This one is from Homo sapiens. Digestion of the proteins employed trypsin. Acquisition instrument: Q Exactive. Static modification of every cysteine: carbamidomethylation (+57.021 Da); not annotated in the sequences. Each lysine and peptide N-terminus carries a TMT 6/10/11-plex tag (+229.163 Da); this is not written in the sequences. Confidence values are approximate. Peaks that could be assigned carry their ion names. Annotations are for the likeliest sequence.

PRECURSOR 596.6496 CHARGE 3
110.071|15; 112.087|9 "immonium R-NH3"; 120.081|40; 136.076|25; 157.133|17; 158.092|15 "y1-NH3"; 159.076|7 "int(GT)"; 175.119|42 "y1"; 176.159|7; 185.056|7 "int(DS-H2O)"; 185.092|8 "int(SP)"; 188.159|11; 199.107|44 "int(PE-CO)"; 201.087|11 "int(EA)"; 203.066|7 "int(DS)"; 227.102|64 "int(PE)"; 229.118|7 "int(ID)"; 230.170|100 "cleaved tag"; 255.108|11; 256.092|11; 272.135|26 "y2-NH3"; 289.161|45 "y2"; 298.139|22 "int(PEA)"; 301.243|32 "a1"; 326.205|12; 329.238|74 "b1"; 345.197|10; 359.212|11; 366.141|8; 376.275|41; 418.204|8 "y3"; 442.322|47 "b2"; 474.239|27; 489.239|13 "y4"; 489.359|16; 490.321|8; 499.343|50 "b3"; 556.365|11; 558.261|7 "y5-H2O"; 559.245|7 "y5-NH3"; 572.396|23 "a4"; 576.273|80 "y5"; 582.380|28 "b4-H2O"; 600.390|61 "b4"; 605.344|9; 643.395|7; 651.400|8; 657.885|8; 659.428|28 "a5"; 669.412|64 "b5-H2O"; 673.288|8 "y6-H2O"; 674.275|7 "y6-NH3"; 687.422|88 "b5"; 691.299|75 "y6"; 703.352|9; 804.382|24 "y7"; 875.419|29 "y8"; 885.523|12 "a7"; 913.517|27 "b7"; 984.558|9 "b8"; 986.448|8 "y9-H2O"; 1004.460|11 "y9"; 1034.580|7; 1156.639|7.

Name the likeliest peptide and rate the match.
VLGTSPEAIDSAENR (confidence 99%)

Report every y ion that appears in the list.
y1, y2, y3, y4, y5, y6, y7, y8 and y9.

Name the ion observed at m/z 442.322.
m/z: 442.322 | Ion: b2 | Description: the first 2 residues (VL), charge 1+

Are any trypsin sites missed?
No missed sites.